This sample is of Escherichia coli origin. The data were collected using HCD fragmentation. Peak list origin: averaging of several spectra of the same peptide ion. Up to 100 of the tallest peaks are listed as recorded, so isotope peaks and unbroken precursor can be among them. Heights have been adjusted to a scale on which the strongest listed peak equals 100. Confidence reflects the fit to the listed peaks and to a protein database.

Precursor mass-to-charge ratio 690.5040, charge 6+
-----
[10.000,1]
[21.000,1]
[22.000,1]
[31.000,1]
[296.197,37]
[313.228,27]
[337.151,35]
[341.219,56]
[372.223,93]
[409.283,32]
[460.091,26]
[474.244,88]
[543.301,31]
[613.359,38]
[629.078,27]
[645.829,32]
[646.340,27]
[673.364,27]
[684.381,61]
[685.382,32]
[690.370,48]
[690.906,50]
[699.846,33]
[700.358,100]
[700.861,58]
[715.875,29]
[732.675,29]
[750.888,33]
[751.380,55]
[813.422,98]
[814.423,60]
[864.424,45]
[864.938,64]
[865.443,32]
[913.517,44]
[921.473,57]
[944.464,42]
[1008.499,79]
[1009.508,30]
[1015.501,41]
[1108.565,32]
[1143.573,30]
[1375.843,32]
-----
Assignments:
372.22: y4
613.36: y6 +LQ
474.24: b4
684.38: b6 +PL
813.42: b7 +E
944.46: b8 +M
1015.50: b9 +A
685.38: b6+i
814.42: b7+i
ID: RPGYPLEMAQPQYQQWLEDHLTHN(+0.98)PEDLHLQPAGK, probability 85%
PTMs: deamidation on N24
Molecular formula: C185H273N51O56S
Share of listed intensity explained: 31%
Order not fixed by the main ion series: R1-Y4, P5-L6, Q10-H29, L30-Q31, P32-K35